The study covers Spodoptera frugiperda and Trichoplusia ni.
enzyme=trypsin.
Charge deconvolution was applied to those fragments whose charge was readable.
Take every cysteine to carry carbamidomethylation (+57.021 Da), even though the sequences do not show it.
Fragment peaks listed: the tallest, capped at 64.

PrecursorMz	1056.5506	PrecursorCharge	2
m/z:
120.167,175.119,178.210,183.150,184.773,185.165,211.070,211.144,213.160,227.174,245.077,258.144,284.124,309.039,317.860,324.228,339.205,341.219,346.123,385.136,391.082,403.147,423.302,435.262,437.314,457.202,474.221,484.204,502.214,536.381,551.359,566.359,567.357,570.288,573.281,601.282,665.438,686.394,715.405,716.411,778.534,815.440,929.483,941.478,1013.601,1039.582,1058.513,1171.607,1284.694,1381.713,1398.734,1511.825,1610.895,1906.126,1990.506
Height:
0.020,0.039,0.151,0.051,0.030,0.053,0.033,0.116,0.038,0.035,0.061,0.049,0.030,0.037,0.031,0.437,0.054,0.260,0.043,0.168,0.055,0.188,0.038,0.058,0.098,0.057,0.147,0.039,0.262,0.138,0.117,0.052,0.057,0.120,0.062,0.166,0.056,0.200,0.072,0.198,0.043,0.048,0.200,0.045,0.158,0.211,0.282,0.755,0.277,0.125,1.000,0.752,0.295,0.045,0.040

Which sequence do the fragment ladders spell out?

Precursor m/z = 1056.5506, charge = 2+, neutral mass = 2111.087 Da.

y series, read from the C-terminus, starting from water plus a proton (19.018):
y1 175.119: +156.101 = R
y? 686.394: +511.275 = a gap, left open
y? 815.440: +129.046 = E
y? 929.483: +114.043 = N
y? 1058.513: +129.030 = E
y? 1171.607: +113.094 = L/I
y? 1284.694: +113.087 = L/I
y? 1398.734: +114.040 = N
y? 1511.825: +113.091 = L/I
y? 1610.895: +99.070 = V
Spacing between the final y ion and MH+: 501.20 = a gap, left open

b ions: N-terminus first, starting mass one proton (1.007):
b2 245.077: +244.070 = a gap that fits D + E, or M(+15.99) + P (order open)
b3 346.123: +101.046 = T
b4 403.147: +57.024 = G
b5 502.214: +99.067 = V
b6 601.282: +99.068 = V
b? 941.478: +340.196 = a gap, left open

From these steps alone: [244.070]TGVVLNLLENE[511.275]R. Any L could be I.

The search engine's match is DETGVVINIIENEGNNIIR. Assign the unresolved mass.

The gap of 244.070 is DE, calculated 244.070.
The gap of 511.275 is GNNII, calculated 511.275.
Peptide mass: 2111.086 Da (calculated).

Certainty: firm
Ion assignments:
y1 175.119
internal-VI-CO 185.165
internal-VI 213.160
internal-II 227.174
b2 245.077
internal-TGV 258.144
internal-INI 341.219
b3 346.123
b4-H2O 385.136
b4 403.147
a5 474.221
b5-H2O 484.204
b5 502.214
b6 601.282
y6 686.394
y7 815.440
y8 929.483
b9 941.478
y9 1058.513
y10 1171.607
y11 1284.694
y12-NH3 1381.713
y12 1398.734
y13 1511.825
y14 1610.895